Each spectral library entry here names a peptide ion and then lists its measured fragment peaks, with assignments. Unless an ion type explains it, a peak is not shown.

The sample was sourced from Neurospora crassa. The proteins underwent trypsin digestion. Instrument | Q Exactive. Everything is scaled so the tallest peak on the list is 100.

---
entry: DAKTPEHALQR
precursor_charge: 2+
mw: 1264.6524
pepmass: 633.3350
ions:
  - [110.07, 64, "Imm-H"]
  - [159.08, 7, "a2"]
  - [175.12, 16, "y1"]
  - [185.13, 11, "internal AL"]
  - [187.07, 8, "b2"]
  - [200.14, 8, "internal AK"]
  - [230.15, 3, "internal KT"]
  - [239.11, 3, "internal EH-28"]
  - [249.10, 2, "internal EH-18"]
  - [267.11, 3, "internal EH"]
  - [297.16, 8, "b3-18"]
  - [301.19, 2, "internal AKT"]
  - [312.68, 8, "y5^2"]
  - [388.22, 2, "a4"]
  - [416.21, 19, "b4"]
  - [416.26, 3, "y3"]
  - [425.73, 11, "y7^2"]
  - [435.20, 3, "internal PEHA"]
  - [487.30, 9, "y4"]
  - [540.30, 2, "y9^2"]
  - [548.28, 3, "internal PEHAL"]
  - [624.36, 26, "y5"]
  - [676.34, 3, "internal PEHALQ"]
  - [753.40, 8, "y6"]
  - [833.42, 3, "y7-17"]
  - [850.45, 100, "y7"]
  - [951.50, 27, "y8"]
Assignment confidence: 99%

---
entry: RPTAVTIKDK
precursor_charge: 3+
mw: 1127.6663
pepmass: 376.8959
ions:
  - [112.09, 5, "Imm-R-17"]
  - [129.10, 100, "y1-18"]
  - [130.09, 9, "y1-17"]
  - [147.11, 10, "y1"]
  - [237.14, 12, "b2-17"]
  - [244.13, 3, "y2-18"]
  - [254.16, 5, "b2"]
  - [262.14, 17, "y2"]
  - [337.20, 5, "b3-18"]
  - [355.21, 6, "b3"]
  - [372.23, 6, "y3-18"]
  - [390.23, 16, "y3"]
  - [398.25, 25, "a4"]
  - [426.25, 41, "b4"]
  - [503.32, 8, "y4"]
  - [525.31, 11, "b5"]
  - [604.37, 10, "y5"]
  - [608.35, 3, "b6-18"]
  - [626.36, 2, "b6"]
Assignment confidence: 99%

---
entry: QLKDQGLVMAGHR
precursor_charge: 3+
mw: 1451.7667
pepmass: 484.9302
ions:
  - [104.05, 27, "Imm-M"]
  - [110.07, 96, "Imm-H"]
  - [158.09, 8, "y1-17"]
  - [175.12, 63, "y1"]
  - [214.15, 6, "a2"]
  - [295.15, 8, "y2-17"]
  - [312.18, 7, "y2"]
  - [352.17, 6, "y3-17"]
  - [369.20, 27, "y3"]
  - [440.24, 57, "y4"]
  - [468.25, 9, "b4-17"]
  - [571.28, 100, "y5"]
  - [670.35, 47, "b6"]
  - [766.42, 7, "b7-17"]
Assignment confidence: 99%